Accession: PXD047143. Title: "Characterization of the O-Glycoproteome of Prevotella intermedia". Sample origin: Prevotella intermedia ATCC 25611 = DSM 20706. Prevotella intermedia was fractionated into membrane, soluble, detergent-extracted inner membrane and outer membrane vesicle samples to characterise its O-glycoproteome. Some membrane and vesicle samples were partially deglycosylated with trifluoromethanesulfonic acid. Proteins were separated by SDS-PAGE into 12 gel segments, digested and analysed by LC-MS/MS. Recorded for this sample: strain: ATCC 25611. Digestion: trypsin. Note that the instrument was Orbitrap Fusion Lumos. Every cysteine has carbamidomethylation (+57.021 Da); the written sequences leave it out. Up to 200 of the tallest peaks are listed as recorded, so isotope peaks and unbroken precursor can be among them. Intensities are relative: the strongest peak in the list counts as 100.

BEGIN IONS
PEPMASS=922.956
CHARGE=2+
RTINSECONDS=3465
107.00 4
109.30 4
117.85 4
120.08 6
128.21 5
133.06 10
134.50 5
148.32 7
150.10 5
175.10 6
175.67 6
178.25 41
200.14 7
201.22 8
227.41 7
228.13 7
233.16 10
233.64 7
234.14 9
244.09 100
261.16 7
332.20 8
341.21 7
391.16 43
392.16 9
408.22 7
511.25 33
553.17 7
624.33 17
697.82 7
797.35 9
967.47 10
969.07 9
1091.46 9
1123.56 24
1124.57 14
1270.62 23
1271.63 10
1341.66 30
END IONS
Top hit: DQFIAFGVDDIINYSK
Reliability: 0.99
Calculated mass: 1843.8992 Da
Bonds covered: 9 of 15
Neutral mass: 1843.897 Da
Fragment annotation: 120.08 (Imm-F), 200.14 (int(IN-CO)), 228.13 (int(IN)), 233.16 (int(FI-CO)), 234.14 (y(2)+), 244.09 (b(2)+), 261.16 (int(FI)), 332.20 (int(FIA)), 391.16 (b(3)+), 392.16 (b(3)+ isotope), 511.25 (y(4)+), 624.33 (y(5)+), 967.47 (y(8)+), 1091.46 (b(10)-NH3+), 1123.56 (y(10)+), 1124.57 (y(10)+ isotope), 1270.62 (y(11)+), 1271.63 (y(11)+ isotope), 1341.66 (y(12)+)